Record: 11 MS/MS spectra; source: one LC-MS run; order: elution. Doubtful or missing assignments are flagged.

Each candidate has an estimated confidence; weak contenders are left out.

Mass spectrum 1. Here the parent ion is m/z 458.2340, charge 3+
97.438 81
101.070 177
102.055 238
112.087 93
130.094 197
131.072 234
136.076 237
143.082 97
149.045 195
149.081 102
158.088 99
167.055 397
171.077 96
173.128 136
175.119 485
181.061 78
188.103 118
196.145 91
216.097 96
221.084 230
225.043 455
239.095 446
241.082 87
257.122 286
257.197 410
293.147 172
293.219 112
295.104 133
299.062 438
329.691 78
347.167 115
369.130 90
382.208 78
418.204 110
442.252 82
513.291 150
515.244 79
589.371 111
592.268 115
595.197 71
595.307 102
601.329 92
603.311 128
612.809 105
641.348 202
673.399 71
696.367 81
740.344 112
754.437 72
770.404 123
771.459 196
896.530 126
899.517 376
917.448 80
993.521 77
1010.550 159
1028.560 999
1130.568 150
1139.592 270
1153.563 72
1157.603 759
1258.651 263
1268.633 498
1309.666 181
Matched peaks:
m/z 175.12: y1 +R
m/z 329.69: y5^2
m/z 771.46: y6 +I
m/z 899.52: y7 +Q
m/z 1028.56: y8 +E
m/z 1157.60: y9 +E
m/z 1258.65: y10 +T
m/z 216.10: b2 +NT
m/z 442.25: y3-17
m/z 513.29: y4-17
m/z 641.35: y5-17
m/z 754.44: y6-17
m/z 1010.55: y8-18
m/z 1139.59: y9-18
m/z 188.10: a2
m/z 101.07: imm(Q)
m/z 102.06: imm(E)
m/z 112.09: imm(R-17)
Leading candidate: NTEEQIQAQRR
Match confidence: 95%
Modified residues: none
Elemental formula: C54H93N21O21
Intensity explained: 39%

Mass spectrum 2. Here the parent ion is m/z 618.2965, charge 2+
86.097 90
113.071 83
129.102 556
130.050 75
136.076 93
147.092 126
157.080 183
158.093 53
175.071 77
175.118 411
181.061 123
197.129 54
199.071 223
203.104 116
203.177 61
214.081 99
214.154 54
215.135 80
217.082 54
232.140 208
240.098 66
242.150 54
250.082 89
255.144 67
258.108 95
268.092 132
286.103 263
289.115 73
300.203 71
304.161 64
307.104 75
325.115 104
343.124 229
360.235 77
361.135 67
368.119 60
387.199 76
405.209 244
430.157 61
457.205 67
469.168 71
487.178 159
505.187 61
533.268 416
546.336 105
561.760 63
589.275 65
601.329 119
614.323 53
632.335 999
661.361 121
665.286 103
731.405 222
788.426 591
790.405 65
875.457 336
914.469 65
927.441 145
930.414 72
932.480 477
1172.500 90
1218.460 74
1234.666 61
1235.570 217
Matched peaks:
m/z 175.12: y1 +R
m/z 665.29: y5
m/z 158.09: y1-17
m/z 86.10: imm(L/I)
Leading candidate: KAELEC(+57.02)GWSR
Match confidence: 50%

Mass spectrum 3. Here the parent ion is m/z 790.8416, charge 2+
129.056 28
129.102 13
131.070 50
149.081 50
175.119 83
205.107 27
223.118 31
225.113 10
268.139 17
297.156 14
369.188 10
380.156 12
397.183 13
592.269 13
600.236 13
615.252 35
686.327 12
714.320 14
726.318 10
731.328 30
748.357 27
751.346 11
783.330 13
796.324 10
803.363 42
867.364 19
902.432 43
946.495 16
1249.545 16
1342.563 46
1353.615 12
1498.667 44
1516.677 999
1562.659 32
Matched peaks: no ion series assigned
Leading candidate: no peptide assigned

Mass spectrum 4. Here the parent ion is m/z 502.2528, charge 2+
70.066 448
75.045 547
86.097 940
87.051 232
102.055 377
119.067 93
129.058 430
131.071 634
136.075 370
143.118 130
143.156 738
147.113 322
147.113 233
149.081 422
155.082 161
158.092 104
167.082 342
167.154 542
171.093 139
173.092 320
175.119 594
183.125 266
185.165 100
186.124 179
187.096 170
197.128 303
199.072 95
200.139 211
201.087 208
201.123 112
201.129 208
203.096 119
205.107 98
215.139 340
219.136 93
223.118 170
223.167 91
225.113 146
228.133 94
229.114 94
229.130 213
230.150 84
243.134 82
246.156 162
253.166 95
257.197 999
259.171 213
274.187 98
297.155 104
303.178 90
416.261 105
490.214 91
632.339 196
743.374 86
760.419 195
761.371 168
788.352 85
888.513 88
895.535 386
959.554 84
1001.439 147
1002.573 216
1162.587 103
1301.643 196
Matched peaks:
m/z 175.12: y1 +R
m/z 303.18: y2 +Q
m/z 416.26: y3 +I
m/z 632.34: y5 +SE
m/z 243.13: b2 +EI
m/z 158.09: y1-17
m/z 743.37: y6-18
m/z 102.06: a1
m/z 215.14: a2
m/z 86.10: imm(L/I)
Leading candidate: EIESEIQR
Match confidence: 75%

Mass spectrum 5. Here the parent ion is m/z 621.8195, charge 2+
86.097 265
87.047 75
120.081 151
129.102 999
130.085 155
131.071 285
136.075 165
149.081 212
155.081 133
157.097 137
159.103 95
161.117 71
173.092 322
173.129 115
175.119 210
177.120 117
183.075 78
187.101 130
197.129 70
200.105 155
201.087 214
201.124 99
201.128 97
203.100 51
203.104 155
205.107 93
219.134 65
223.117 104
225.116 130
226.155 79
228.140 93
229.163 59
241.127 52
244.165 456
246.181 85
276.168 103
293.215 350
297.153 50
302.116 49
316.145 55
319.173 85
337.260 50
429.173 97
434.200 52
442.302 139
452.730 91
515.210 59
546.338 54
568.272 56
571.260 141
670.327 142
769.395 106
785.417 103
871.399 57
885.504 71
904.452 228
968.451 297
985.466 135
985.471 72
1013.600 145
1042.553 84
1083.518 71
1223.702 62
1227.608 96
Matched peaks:
m/z 244.17: y2 +PK
m/z 785.42: y7
m/z 1042.55: y10 +GSL
m/z 201.09: b2 +AE
m/z 129.10: y1-18
m/z 130.09: y1-17
m/z 226.16: y2-18
m/z 183.08: b2-18
m/z 173.09: a2
m/z 86.10: imm(L/I)
Leading candidate: AEGSLNENAIPK
Match confidence: 70%
Likely interfering peptide: GVVSEVVHDSGR (2+, m/z 620.82): b2 157.10, y1 175.12, y3 319.17, y4 434.20, y5 571.26, y6 670.33, y7 769.40, y9 985.47

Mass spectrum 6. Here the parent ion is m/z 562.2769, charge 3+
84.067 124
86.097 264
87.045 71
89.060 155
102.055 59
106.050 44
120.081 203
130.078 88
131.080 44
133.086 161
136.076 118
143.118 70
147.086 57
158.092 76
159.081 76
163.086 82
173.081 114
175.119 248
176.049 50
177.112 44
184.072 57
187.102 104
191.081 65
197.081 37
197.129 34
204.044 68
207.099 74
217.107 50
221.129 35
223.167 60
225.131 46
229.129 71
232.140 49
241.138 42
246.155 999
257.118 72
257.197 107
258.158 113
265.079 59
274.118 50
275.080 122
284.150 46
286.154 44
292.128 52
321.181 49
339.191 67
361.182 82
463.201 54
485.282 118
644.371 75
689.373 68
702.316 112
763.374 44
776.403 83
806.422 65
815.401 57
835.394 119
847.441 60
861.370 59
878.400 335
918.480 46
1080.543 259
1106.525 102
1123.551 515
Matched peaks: no ion series assigned
Leading candidate: unidentified

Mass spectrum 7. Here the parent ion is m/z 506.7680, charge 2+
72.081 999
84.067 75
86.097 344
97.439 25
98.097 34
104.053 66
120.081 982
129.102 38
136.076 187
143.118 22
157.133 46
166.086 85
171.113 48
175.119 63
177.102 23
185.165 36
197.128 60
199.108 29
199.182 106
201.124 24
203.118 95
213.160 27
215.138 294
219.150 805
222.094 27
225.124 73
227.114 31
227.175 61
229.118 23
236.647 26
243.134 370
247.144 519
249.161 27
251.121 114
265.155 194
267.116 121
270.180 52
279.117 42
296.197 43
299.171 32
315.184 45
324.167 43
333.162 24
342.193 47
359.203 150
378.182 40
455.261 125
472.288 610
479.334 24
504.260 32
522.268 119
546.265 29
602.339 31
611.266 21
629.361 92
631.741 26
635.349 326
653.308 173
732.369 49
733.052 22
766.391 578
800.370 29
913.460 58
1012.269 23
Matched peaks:
m/z 472.29: y4
m/z 236.65: y4^2
m/z 635.35: y5 +Y
m/z 766.39: y6 +M
m/z 913.46: y7 +F
m/z 247.14: b2 +VF
m/z 378.18: b3 +M
m/z 455.26: y4-17
m/z 219.15: a2
m/z 251.12: internal FM-28
m/z 279.12: internal FM
m/z 504.26: internal YPSR
m/z 72.08: imm(V)
m/z 86.10: imm(L/I)
m/z 104.05: imm(M)
m/z 120.08: imm(F)
m/z 136.08: imm(Y)
Leading candidate: VFMYPSRI
Match confidence: 55%

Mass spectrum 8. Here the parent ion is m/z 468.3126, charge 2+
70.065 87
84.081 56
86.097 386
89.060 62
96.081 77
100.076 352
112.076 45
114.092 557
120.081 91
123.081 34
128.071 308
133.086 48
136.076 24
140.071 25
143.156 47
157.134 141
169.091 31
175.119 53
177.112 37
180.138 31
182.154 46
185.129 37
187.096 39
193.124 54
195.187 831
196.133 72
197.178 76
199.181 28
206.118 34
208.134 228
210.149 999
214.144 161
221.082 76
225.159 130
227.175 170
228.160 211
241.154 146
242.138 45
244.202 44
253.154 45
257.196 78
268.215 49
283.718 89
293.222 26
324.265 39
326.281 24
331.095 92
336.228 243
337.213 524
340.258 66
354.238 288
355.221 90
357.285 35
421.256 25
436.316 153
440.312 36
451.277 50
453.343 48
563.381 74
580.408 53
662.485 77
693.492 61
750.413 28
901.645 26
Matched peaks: no ion series assigned
Leading candidate: no confident match

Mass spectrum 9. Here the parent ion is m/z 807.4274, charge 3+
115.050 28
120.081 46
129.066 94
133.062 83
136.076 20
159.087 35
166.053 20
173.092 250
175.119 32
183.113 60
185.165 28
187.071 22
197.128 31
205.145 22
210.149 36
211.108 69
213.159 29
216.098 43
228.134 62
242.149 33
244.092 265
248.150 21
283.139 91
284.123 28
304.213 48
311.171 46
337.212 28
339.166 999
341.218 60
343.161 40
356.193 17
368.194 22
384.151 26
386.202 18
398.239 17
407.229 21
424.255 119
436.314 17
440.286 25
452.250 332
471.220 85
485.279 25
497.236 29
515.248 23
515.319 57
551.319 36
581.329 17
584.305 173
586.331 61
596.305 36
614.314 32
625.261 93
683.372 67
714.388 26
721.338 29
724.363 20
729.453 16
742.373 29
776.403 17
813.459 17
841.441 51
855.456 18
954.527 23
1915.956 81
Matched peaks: no ion series assigned
Leading candidate: no peptide assigned

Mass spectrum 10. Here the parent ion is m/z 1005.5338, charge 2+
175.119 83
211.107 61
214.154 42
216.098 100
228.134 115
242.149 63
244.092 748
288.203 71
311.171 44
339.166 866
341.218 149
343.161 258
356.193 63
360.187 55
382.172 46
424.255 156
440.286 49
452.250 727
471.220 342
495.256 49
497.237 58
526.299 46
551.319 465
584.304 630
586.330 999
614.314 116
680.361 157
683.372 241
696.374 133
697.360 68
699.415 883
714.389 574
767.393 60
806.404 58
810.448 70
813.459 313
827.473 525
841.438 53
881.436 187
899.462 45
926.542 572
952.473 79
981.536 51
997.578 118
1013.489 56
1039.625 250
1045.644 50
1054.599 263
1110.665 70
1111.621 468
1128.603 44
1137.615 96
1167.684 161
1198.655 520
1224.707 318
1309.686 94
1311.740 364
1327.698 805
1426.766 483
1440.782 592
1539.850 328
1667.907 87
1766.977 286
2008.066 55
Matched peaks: no ion series assigned
Leading candidate: not identified

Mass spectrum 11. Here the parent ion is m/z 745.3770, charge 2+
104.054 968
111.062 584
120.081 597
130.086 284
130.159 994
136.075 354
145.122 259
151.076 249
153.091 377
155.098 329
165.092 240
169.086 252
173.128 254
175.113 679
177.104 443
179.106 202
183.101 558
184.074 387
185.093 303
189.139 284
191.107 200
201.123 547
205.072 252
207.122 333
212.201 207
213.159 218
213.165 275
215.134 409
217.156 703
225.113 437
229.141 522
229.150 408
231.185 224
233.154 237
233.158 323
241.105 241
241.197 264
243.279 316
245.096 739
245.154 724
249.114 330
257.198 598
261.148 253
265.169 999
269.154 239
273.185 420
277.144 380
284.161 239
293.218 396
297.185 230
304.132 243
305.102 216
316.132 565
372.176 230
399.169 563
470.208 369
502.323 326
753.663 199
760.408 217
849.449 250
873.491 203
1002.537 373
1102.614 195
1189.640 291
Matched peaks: no ion series assigned
Leading candidate: no confident match

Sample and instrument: Protonema extracts; anti-GFP (GFP-Trap) immunoprecipitation of Citrine-tagged AARE; SDS-PAGE band excision or on-bead trypsin digestion, C18 StageTips; nanoLC-MS/MS on Orbitrap Q Exactive Plus; Mascot and MaxQuant label-free quantification. Sample details: organism: Physcomitrella patens. Digestion of the proteins employed trypsin.